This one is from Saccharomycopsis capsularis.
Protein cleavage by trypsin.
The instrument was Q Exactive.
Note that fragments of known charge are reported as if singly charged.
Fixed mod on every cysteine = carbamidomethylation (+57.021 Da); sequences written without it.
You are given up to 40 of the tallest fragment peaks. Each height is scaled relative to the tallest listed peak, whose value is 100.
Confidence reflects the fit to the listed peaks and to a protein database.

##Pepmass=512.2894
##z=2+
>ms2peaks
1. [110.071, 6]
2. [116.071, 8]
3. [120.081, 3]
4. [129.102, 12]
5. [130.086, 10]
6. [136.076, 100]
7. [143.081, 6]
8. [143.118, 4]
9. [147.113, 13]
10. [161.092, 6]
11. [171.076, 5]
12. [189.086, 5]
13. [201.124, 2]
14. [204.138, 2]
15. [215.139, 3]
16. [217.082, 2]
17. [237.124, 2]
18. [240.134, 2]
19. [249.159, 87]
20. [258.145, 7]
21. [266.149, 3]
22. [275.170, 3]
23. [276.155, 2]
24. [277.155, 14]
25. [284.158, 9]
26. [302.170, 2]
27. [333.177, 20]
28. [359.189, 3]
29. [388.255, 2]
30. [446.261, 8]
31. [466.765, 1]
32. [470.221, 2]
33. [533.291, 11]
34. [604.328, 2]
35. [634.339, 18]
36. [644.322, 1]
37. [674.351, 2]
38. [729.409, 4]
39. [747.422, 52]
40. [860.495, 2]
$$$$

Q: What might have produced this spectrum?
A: YILTSIGEK (near certain)

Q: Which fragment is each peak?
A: y1 = 147.113 | y2 = 276.155 | y3 = 333.177 | y4 = 446.261 | y5 = 533.291 | y6 = 634.339 | y7 = 747.422 | b2 = 277.155 | y1-H2O = 129.102 | y1-NH3 = 130.086 | y2-H2O = 258.145 | y7-H2O = 729.409 | a2 = 249.159 | internal TS-CO = 161.092 | internal TS-H2O = 171.076 | internal TS = 189.086 | internal SI = 201.124 | internal LT = 215.139 | internal LTS-H2O = 284.158 | internal LTS = 302.170 | internal TSIG = 359.189 | immonium Y = 136.076

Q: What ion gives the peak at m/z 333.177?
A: The m/z 333.177 peak is y3, meaning the last 3 residues (GEK), charge 1+.

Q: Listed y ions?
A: y1, y2, y3, y4, y5, y6 and y7.